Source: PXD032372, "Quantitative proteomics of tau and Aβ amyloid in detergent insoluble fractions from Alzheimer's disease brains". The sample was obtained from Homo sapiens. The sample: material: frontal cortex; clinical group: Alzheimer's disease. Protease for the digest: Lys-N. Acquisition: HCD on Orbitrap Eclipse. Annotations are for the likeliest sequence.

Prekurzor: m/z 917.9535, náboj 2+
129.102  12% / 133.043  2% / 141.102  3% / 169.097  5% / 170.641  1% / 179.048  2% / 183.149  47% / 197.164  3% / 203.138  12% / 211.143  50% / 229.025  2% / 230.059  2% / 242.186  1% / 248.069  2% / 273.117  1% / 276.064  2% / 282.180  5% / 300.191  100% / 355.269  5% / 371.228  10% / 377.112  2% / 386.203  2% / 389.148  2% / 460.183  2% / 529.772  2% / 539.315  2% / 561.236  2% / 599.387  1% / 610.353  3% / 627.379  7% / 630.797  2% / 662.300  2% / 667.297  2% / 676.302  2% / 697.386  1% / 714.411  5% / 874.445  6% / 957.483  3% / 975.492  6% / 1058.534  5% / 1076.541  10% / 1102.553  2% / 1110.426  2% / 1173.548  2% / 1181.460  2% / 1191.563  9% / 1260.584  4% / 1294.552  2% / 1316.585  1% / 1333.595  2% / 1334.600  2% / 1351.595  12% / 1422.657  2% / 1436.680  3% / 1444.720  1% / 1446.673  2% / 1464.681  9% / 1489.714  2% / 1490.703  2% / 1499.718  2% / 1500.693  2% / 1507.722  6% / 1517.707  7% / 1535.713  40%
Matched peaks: 133.043 imm. C(cam), 242.186 b_2, 300.191 y_3-CH4SO, 355.269 b_3, 1173.548 b_10
Candidate peptides:
  KILAC[+57.0215]DDLDEAARM[+15.9949]VV [about even, 60%]
Measured neutral mass: 1833.892 Da